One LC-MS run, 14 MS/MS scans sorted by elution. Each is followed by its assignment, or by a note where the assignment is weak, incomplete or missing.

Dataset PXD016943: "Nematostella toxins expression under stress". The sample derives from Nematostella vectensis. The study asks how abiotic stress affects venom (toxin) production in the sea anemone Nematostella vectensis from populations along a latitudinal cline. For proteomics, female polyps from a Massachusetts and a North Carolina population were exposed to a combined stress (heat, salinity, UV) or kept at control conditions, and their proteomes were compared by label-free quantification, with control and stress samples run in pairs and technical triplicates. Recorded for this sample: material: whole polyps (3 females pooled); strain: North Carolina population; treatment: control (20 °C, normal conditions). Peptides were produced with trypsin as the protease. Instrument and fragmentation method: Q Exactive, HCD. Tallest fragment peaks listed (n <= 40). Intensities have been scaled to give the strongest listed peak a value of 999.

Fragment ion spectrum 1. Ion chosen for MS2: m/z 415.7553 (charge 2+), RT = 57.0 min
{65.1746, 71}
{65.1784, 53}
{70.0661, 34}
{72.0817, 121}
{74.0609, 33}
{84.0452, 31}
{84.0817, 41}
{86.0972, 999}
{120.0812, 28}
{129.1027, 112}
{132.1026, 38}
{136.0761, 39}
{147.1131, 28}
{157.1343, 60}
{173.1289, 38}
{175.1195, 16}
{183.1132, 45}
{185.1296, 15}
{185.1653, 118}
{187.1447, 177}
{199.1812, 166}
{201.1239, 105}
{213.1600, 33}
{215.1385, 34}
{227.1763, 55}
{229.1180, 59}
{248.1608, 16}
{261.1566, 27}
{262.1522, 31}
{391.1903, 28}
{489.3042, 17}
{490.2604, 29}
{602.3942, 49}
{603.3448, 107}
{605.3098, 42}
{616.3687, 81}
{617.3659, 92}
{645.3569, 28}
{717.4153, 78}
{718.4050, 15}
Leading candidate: LDLIQTK
Certainty: likely
Observed mass: 829.496 Da
Ion assignments: immonium T at 74.0609 | immonium Q-NH3 at 84.0452 | immonium K-NH3 at 84.0817 | immonium L/I at 86.0972 | y1-H2O at 129.1027 | y1 at 147.1131 | int LI-CO at 199.1812 | a2 at 201.1239 | int LI at 227.1763 | b2 at 229.1180 | y2 at 248.1608 | y4 at 489.3042 | y5 at 602.3942 | y6 at 717.4153

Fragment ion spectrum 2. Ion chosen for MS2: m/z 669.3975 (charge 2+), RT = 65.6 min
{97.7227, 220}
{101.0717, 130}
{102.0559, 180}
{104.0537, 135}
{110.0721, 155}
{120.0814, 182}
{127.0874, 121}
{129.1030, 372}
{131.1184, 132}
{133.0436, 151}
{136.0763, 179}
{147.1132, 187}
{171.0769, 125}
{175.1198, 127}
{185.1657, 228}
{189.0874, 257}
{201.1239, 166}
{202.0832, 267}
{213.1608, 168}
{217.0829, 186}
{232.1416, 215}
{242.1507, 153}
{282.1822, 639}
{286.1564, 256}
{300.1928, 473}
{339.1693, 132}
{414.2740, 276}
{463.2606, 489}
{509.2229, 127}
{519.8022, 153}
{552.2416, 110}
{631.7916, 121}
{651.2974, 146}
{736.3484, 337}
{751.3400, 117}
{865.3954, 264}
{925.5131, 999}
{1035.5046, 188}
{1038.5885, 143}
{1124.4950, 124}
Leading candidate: ISVLPEVAKPER
Certainty: likely
Observed mass: 1336.780 Da
Ion assignments: immonium E at 102.0559 | y1 at 175.1198 | b2 at 201.1239 | b3-H2O at 282.1822 | b3 at 300.1928 | y8²⁺ at 463.2606 | y9²⁺ at 519.8022 | y8 at 925.5131 | y9 at 1038.5885

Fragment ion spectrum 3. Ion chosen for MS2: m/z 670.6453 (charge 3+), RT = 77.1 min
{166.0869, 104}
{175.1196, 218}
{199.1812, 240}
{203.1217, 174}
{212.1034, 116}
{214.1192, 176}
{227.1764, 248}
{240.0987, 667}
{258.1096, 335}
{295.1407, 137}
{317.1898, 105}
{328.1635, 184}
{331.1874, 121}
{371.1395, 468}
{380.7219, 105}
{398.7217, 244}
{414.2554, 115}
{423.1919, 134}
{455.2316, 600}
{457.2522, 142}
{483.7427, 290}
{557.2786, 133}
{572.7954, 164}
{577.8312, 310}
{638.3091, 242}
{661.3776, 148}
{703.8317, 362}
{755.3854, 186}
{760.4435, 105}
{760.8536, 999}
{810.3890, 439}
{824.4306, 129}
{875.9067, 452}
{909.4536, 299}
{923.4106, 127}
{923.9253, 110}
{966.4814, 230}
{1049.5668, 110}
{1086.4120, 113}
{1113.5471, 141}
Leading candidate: EQMVNMMEANQEELRR via the M+2 peak
Certainty: very likely
Protein's organism: Nematostella vectensis; Observed mass: 2008.914 Da (M+2 peak)
Ion assignments: y1 at 175.1196 | int VN at 214.1192 | b2-H2O at 240.0987 | b2 at 258.1096 | b3-H2O at 371.1395 | y9²⁺ at 572.7954 | y10²⁺ at 638.3091 | y11²⁺ at 703.8317 | y12²⁺ at 760.8536 | y13²⁺ at 810.3890 | y14²⁺ at 875.9067

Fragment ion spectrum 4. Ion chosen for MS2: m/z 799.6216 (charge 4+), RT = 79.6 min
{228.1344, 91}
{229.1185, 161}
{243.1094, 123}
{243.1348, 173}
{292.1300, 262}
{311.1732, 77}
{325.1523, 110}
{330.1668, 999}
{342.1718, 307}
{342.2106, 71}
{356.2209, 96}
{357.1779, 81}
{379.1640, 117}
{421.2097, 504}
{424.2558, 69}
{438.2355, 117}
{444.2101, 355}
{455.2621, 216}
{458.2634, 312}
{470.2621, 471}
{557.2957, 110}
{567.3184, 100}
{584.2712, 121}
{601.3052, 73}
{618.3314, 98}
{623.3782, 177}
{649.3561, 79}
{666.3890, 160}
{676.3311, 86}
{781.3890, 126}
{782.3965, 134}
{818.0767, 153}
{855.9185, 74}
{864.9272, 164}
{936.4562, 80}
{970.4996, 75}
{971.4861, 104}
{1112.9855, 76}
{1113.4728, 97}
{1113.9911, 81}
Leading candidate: YQVSIHEIPDEPEHDIEEGSDVDEREK via the M+1 peak
Certainty: toss-up
Observed mass: 3194.457 Da (M+1 peak)
Ion assignments: b2 at 292.1300 | y5 at 676.3311 | b8 at 970.4996 | y19²⁺ at 1112.9855

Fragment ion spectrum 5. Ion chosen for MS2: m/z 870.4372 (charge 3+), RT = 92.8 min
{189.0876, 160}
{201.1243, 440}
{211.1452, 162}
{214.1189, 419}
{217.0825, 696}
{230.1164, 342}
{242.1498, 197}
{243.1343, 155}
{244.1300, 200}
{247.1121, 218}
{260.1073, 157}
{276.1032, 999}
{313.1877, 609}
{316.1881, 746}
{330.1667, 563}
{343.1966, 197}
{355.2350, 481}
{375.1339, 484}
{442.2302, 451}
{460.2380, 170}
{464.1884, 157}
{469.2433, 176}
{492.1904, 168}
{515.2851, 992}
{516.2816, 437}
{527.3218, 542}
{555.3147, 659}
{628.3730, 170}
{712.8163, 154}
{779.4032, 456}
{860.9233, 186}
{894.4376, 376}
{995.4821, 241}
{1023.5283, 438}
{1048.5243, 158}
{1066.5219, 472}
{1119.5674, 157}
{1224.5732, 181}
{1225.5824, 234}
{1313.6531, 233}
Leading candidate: SEIIDKHEVFAGSQATDFGDALTR via the M+2 peak
Certainty: very likely
Protein's organism: Nematostella vectensis; Observed mass: 2608.290 Da (M+2 peak)
Ion assignments: a2 at 189.0876 | b2 at 217.0825 | b3 at 330.1667 | y7 at 779.4032 | y8 at 894.4376 | y9 at 995.4821 | y10 at 1066.5219

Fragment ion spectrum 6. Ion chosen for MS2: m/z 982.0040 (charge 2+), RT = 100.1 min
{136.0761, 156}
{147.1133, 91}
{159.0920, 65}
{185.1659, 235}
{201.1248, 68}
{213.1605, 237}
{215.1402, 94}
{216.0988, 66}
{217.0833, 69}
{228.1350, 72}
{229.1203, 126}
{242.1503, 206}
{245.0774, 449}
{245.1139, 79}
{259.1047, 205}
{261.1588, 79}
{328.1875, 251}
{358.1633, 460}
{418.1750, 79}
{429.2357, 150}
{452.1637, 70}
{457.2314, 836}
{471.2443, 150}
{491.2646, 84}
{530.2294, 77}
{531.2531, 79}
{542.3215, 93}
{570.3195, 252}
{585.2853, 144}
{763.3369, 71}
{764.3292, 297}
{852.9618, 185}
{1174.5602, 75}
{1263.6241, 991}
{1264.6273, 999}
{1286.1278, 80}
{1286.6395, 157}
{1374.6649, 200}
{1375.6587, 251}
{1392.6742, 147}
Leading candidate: VIDEIQPSGNGFNVAAAMK via the M+2 peak
Certainty: very likely
Protein's organism: Nematostella vectensis; Observed mass: 1961.993 Da (M+2 peak)
Ion assignments: y1 at 147.1133 | a2 at 185.1659 | b2 at 213.1605 | int VAA at 242.1503 | int SGN at 259.1047 | b3 at 328.1875 | int IDE at 358.1633 | a4 at 429.2357 | b4 at 457.2314 | int IDEI at 471.2443 | y5 at 491.2646 | a5 at 542.3215 | b5 at 570.3195 | y13 at 1263.6241 | y13 13C at 1264.6273

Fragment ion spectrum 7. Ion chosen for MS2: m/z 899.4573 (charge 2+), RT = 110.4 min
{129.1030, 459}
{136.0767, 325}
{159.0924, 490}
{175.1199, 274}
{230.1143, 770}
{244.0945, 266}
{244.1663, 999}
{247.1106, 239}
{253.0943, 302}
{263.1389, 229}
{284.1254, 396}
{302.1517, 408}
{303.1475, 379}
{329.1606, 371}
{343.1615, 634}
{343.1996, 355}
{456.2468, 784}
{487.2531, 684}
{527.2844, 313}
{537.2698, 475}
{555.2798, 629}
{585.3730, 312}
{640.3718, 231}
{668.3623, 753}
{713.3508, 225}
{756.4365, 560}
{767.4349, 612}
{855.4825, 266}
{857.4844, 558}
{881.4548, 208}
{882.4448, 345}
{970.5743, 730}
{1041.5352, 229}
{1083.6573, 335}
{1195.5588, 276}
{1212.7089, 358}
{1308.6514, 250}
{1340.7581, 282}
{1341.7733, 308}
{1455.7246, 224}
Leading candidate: TQLFINNEFVDSVSGK
Certainty: likely
Observed mass: 1796.900 Da
Ion assignments: y1-H2O at 129.1030 | b2 at 230.1143 | b3 at 343.1996 | y11 at 1195.5588 | y12 at 1308.6514 | y13 at 1455.7246

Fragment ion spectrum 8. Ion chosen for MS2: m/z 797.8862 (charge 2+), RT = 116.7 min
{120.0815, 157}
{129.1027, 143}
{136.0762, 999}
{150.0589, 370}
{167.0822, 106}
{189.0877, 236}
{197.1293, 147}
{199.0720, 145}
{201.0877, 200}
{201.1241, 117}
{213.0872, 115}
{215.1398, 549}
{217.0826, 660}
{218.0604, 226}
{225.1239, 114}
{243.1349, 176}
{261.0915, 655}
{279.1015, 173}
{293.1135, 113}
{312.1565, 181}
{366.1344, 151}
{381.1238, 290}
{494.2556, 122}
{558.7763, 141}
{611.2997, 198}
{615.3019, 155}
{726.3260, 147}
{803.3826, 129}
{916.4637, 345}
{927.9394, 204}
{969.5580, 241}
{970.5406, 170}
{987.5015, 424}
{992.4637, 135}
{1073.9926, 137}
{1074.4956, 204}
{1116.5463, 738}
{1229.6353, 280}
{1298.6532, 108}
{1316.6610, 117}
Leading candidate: KEELDSTLAELSEM
Certainty: near certain
Protein's organism: Nematostella vectensis; Observed mass: 1593.758 Da
Ion assignments: y1 at 150.0589 | y2-H2O at 261.0915 | y2 at 279.1015 | y3 at 366.1344 | b9²⁺ at 494.2556 | b10²⁺ at 558.7763 | b5 at 615.3019 | b7 at 803.3826 | b8 at 916.4637 | b9 at 987.5015 | b10 at 1116.5463 | b11 at 1229.6353 | b12-H2O at 1298.6532 | b12 at 1316.6610

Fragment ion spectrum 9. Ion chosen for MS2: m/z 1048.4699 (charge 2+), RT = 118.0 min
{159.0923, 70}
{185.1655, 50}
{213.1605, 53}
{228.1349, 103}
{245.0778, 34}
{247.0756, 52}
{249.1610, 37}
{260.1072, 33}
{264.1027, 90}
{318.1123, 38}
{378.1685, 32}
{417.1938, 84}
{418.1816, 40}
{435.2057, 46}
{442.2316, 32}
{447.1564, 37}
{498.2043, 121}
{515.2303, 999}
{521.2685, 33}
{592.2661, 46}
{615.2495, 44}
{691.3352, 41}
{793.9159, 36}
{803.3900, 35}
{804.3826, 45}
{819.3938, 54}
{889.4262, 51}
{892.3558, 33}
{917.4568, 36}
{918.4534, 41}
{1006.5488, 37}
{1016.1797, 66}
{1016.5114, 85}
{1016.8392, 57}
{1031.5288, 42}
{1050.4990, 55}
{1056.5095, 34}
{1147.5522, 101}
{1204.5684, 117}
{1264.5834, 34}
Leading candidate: MADESVC(+57.02)VGPPPTGASYLNM
Certainty: very likely
Protein's organism: Nematostella vectensis; Observed mass: 2094.925 Da
Ion assignments: y2-NH3 at 247.0756 | y2 at 264.1027 | b3 at 318.1123 | b4 at 447.1564 | b6-H2O at 615.2495 | b8 at 892.3558 | y10 at 1050.4990 | y11 at 1147.5522 | y12 at 1204.5684

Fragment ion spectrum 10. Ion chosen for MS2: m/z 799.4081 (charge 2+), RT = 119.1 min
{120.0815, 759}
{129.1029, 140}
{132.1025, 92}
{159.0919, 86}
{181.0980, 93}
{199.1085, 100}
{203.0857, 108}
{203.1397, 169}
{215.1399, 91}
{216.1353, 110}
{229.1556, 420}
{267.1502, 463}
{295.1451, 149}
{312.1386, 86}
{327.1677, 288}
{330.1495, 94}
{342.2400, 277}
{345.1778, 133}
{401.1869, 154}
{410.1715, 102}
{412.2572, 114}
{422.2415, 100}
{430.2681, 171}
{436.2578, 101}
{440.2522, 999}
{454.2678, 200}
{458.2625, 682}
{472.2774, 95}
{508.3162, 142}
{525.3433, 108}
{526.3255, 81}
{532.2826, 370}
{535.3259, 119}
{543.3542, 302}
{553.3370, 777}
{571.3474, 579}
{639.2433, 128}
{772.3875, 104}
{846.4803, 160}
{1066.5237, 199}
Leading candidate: FFDNDISKVPTMAL
Certainty: near certain
Protein's organism: Nematostella vectensis; Observed mass: 1596.802 Da
Ion assignments: immonium F at 120.0815 | y1 at 132.1025 | y2 at 203.1397 | a2 at 267.1502 | b2 at 295.1451 | int PTM-H2O at 312.1386 | int PTM at 330.1495 | int PTMA at 401.1869 | b3 at 410.1715 | int SKVP at 412.2572 | y5 at 532.2826 | b5 at 639.2433 | y8 at 846.4803 | b9 at 1066.5237

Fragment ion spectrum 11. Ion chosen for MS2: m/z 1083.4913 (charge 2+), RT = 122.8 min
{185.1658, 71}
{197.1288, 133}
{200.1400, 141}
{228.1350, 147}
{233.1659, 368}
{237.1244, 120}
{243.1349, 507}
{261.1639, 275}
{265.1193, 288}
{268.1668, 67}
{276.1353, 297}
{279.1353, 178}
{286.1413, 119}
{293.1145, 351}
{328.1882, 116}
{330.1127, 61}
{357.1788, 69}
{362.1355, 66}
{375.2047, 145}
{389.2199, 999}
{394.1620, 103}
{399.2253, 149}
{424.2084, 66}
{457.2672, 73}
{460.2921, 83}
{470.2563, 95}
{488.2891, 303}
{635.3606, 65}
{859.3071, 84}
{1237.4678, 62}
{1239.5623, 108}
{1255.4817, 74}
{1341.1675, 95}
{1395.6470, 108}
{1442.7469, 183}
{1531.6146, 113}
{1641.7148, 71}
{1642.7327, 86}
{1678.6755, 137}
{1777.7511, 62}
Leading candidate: IFQVFDEDKSGEMDTYEL
Certainty: very likely
Protein's organism: Nematostella vectensis; Observed mass: 2164.968 Da
Ion assignments: int QV-CO at 200.1400 | int QV at 228.1350 | a2 at 233.1659 | int TY-CO at 237.1244 | y2-H2O at 243.1349 | b2 at 261.1639 | int TY at 265.1193 | int FQ at 276.1353 | int YE at 293.1145 | int FQV at 375.2047 | b3 at 389.2199 | int TYE at 394.1620 | y3 at 424.2084 | a4 at 460.2921 | b4 at 488.2891 | b5 at 635.3606 | b12 at 1395.6470 | y13 at 1531.6146 | b14 at 1641.7148 | y14 at 1678.6755 | y15 at 1777.7511

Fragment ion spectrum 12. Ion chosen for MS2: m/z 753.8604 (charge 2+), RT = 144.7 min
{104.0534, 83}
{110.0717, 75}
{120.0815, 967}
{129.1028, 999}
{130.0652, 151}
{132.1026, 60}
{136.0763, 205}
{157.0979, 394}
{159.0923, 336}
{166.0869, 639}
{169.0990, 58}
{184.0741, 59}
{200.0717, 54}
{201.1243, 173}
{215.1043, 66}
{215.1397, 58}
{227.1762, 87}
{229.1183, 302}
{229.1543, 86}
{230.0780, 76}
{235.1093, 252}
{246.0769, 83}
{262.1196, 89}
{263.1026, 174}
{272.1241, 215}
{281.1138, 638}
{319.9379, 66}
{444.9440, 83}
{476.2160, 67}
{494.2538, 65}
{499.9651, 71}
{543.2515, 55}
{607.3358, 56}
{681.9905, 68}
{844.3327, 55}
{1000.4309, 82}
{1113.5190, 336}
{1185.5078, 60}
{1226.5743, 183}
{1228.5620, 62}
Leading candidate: GVDNSFGHWLLDF
Certainty: near certain
Protein's organism: Nematostella vectensis; Observed mass: 1505.706 Da
Ion assignments: immonium H at 110.0717 | immonium F at 120.0815 | a2 at 129.1028 | b2 at 157.0979 | immonium W at 159.0923 | y1 at 166.0869 | int LD-CO at 201.1243 | int VD at 215.1043 | int LL at 227.1762 | int LD at 229.1183 | int DN at 230.0780 | int SF at 235.1093 | y2-H2O at 263.1026 | b3 at 272.1241 | y2 at 281.1138 | int GHWL at 494.2538 | b9 at 1000.4309 | b10 at 1113.5190

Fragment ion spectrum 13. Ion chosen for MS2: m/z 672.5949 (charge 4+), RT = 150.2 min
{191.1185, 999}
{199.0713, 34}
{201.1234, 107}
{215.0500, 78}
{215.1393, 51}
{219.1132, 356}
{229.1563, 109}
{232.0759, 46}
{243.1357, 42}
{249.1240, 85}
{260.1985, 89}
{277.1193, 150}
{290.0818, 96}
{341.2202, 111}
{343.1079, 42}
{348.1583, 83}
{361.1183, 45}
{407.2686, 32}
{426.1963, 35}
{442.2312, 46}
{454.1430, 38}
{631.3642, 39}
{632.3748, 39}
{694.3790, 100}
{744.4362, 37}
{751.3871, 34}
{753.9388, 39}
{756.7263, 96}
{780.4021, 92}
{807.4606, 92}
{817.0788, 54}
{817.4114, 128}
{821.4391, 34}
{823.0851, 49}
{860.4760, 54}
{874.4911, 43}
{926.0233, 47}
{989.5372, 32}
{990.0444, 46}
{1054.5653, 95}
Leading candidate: AFEAC(+57.02)EETEIAKELEKLATDFIK via the M+2 peak
Certainty: very likely
Protein's organism: Nematostella vectensis; Observed mass: 2686.350 Da (M+2 peak)
Ion assignments: a2 at 191.1185 | int EI-CO at 215.1393 | b2 at 219.1132 | int AC(+57.02) at 232.0759 | int EI at 243.1357 | int FE-CO at 249.1240 | y2 at 260.1985 | int FE at 277.1193 | int C(+57.02)E at 290.0818 | int EAC(+57.02)-H2O at 343.1079 | b3 at 348.1583 | int EAC(+57.02) at 361.1183 | y3 at 407.2686 | y6 at 694.3790 | y13-H2O²⁺ at 744.4362 | y7 at 807.4606 | y21³⁺ at 823.0851 | y15²⁺ at 874.4911 | y17²⁺ at 989.5372 | y17²⁺ 13C at 990.0444

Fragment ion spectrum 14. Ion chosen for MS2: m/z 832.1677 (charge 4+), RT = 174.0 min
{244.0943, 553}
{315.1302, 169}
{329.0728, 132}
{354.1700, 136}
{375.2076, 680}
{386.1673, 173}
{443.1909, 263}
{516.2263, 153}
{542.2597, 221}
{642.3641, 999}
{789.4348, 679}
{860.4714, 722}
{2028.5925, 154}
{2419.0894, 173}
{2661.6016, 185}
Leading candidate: DQAQVDFLDDLLKTDGELDFWAFPVAPMK via the M+1 peak
Certainty: very likely
Protein's organism: Nematostella vectensis; Observed mass: 3324.642 Da (M+1 peak)
Ion assignments: b2 at 244.0943 | b3 at 315.1302 | y3 at 375.2076 | b4 at 443.1909 | b5 at 542.2597 | y6 at 642.3641 | y7 at 789.4348 | y8 at 860.4714